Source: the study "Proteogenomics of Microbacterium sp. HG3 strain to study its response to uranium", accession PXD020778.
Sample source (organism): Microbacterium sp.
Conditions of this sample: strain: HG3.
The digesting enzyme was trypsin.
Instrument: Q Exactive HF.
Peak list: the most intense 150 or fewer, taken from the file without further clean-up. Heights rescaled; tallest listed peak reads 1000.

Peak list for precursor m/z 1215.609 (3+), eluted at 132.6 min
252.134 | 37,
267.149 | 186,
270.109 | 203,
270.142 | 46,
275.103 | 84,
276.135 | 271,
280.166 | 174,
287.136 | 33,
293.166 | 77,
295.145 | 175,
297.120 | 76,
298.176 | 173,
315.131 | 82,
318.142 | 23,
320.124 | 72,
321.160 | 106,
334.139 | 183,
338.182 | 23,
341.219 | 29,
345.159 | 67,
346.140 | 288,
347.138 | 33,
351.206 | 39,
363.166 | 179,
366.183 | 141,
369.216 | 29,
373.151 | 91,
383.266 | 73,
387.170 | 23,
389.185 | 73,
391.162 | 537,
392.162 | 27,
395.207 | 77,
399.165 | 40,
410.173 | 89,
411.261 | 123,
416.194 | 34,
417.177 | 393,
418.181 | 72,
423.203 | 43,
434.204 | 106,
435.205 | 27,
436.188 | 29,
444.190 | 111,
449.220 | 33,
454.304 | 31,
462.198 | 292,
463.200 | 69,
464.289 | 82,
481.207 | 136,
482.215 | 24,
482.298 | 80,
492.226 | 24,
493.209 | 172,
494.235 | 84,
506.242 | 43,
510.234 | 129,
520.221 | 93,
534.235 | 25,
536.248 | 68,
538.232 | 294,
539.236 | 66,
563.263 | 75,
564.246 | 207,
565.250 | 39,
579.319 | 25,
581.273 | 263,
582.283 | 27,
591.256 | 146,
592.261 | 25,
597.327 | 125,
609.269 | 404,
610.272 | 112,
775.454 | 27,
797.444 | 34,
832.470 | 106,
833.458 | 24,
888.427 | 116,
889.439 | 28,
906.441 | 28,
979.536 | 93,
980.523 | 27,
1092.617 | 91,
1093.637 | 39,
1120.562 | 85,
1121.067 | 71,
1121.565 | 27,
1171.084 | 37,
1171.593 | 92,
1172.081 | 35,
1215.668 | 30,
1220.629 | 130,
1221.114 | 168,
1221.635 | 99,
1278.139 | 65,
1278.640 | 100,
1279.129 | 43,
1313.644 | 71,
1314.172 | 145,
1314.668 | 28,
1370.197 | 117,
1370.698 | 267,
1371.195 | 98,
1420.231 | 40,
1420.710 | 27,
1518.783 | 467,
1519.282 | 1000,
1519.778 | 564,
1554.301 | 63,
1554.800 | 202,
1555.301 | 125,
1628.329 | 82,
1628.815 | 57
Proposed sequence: DGAFFAPTVLADVTPEMNVYREELFGPAAVVYR 90%
Chemical formula: C168H250N40O49S
Monoisotopic mass: 3643.8021 Da
Backbone bonds with an ion: 14 of 32
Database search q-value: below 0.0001
Measured neutral mass: 3643.805 Da
Order not fixed by the main ion series: D1-F4, P7-V9, P15-E23, P27-V31, Y32-R33
Peak assignments: [(276.135, "GAF internal"), (280.166, "PTV-H2O internal"), (298.176, "PTV internal"), (321.160, "y2-NH3"), (338.182, "y2"), (341.219, "AAVV internal"), (345.159, "MNV internal"), (363.166, "a4"), (366.183, "AFF internal"), (369.216, "APTV internal"), (373.151, "b4-H2O"), (391.162, "b4"), (392.162, "b4 M+1"), (411.261, "PTVL internal"), (423.203, "GAFF internal"), (482.298, "PTVLA internal"), (510.234, "a5"), (520.221, "b5-H2O"), (538.232, "b5"), (539.236, "b5 M+1"), (581.273, "a6"), (591.256, "b6-H2O"), (592.261, "b6-H2O M+1"), (597.327, "PTVLAD internal"), (609.269, "b6"), (610.272, "b6 M+1"), (775.454, "y7"), (832.470, "y8"), (888.427, "b9-H2O"), (906.441, "b9"), (979.536, "y9"), (1092.617, "y10"), (1120.562, "y19++"), (1121.067, "y19++ M+1"), (1121.565, "y19++ M+2"), (1171.084, "y20++"), (1171.593, "y20++ M+1"), (1220.629, "y21++"), (1278.139, "y22++"), (1278.640, "y22++ M+1"), (1313.644, "y23++"), (1370.197, "y24++"), (1370.698, "y24++ M+1"), (1371.195, "y24++ M+2"), (1518.783, "y27++"), (1519.282, "y27++ M+1"), (1519.778, "y27++ M+2"), (1554.301, "y28++"), (1554.800, "y28++ M+1"), (1555.301, "y28++ M+2")]